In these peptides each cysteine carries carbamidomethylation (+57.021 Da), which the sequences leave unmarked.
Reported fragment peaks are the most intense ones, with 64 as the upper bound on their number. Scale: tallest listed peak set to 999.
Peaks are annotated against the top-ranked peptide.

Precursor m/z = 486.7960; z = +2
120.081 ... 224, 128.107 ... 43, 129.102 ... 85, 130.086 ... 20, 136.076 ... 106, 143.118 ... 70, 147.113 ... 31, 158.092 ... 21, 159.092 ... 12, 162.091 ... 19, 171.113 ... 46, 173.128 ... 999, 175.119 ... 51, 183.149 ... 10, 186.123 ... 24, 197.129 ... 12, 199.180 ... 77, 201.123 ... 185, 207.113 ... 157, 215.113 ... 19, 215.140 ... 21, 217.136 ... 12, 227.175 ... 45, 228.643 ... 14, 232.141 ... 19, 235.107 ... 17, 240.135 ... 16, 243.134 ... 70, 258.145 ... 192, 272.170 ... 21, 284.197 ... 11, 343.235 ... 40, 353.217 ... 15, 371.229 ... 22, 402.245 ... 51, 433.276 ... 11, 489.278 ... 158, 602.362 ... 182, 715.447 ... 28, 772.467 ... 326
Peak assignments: 175.119 y1 | 232.141 y2 | 402.245 y4 | 489.278 y5 | 602.362 y6 | 715.447 y7 | 772.467 y8 | 201.123 b2 | 258.145 b3 | 371.229 b4 | 158.092 y1-NH3 | 215.113 y2-NH3 | 240.135 b3-H2O | 353.217 b4-H2O | 173.128 a2 | 343.235 a4 | 143.118 internal IG-CO | 171.113 internal IG | 199.180 internal LL-CO | 227.175 internal LL | 284.197 internal IGL
Leading candidate: SIGLLSGIGR
Certainty: very high
PTMs: none | Precursor mass error: +1.1 ppm | Matched intensity: 74% | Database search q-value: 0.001

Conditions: Digestion enzyme: trypsin. Spectra were recorded on Q Exactive HF using HCD fragmentation.